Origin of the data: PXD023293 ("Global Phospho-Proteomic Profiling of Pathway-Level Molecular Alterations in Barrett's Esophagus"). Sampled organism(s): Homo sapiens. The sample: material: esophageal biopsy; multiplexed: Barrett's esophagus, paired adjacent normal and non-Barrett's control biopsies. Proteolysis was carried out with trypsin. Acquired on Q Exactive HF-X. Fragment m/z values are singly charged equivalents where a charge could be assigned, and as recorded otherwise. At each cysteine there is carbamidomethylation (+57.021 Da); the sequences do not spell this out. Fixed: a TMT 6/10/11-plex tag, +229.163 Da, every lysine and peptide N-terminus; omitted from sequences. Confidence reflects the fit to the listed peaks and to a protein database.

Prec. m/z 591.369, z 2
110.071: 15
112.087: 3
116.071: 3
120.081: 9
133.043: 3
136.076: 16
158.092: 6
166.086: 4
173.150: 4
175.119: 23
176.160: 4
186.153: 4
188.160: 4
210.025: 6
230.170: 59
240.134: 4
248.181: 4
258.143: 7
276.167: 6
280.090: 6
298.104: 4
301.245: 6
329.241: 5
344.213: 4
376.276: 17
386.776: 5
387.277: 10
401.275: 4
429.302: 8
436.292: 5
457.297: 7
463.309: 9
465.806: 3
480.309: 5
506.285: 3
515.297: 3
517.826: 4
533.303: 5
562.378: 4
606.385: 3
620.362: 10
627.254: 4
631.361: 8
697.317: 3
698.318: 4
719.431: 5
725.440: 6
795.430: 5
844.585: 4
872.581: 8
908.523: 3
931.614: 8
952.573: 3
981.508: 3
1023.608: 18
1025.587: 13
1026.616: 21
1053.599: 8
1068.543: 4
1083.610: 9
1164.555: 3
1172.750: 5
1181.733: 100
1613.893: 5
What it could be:
* GGIYVSK: 95%
PTMs: only the fixed ones
Molecular formula: C49[13C]8H94N10[15N]2O14
Calculated monoisotopic mass: 1180.7222 Da
Matched intensity: 43%
Bonds covered: 5 of 6
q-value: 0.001
Protein match: Disks large homolog 5 (DLG5, Q8TDM6)
Protein positions: 1370-1376
Organism: Homo sapiens
Stretches of unproven order: G1-G2
Interpreted peaks: 136.076 imm(Y); 230.170 tag ion; 344.213 b2; 376.276 y1; 429.302 a3; 457.297 b3; 463.309 y2; 562.378 y3; 620.362 b4; 719.431 b5; 725.440 y4; 1181.733 precursor